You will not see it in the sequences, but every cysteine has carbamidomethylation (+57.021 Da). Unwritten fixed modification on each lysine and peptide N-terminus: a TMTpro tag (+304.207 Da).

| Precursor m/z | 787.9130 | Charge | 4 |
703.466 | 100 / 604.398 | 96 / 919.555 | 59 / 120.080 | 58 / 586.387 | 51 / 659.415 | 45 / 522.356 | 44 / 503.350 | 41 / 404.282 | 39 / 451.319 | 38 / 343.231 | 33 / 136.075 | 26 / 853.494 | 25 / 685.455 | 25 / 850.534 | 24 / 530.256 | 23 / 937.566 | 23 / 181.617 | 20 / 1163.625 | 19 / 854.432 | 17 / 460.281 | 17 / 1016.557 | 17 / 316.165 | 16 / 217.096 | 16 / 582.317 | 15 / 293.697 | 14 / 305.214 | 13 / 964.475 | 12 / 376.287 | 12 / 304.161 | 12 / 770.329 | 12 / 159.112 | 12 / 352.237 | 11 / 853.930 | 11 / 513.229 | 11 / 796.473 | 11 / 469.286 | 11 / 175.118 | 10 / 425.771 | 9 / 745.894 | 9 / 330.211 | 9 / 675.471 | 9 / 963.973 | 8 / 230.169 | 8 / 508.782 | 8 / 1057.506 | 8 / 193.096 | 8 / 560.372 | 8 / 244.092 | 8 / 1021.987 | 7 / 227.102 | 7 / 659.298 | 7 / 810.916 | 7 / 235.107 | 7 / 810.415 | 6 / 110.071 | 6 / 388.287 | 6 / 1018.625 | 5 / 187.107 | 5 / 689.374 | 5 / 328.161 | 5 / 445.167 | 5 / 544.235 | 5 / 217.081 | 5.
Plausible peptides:
1. VVTVFSVADGYSENNVFYGHHAK | 99%
Precursor mass error: -1.5 ppm | Matched intensity: 78% | Backbone bonds with an ion: 17 of 22 | Order not shown by the fragments: V7-D9, G10-Y11, N14-V16
Peak identities: y1+ = 451.319; y2+ = 522.356; y3+ = 659.415; y3++ = 330.211; y4+ = 796.473; y5+ = 853.494; y6+ = 1016.557; y6++ = 508.782; y7+ = 1163.625; y7++ = 582.317; y10++ = 745.894; y11++ = 810.415; y12++ = 853.930; y14++ = 963.973; b1+ = 404.282; b2+ = 503.350; b3+ = 604.398; b4+ = 703.466; b5+ = 850.534; b6+ = 937.566; b3-H2O+ = 586.387; b4-H2O+ = 685.455; b6-H2O+ = 919.555; b7-H2O+ = 1018.625; a1+ = 376.287; a4+ = 675.471; internal SV-CO = 159.112; internal SV = 187.107; internal SE = 217.081; internal FS-H2O = 217.096; internal FS = 235.107; internal EN = 244.092; internal NNV = 328.161; internal SENN = 445.167; imm H = 110.071; imm F = 120.080; imm Y = 136.075; tag ion = 305.214; y11++ M+1 = 810.916; y12++ M+1 = 854.432; y14++ M+1 = 964.475

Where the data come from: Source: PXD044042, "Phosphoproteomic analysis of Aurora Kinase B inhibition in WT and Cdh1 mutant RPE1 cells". The sample was obtained from Homo sapiens. Sample conditions: strain: RPE1; material: cells; tmt mix: wild type and Cdh1 mutant, barasertib and untreated. Digestion was done with trypsin. The peptide ions were fragmented by HCD; the mass spectrometer was Orbitrap Eclipse.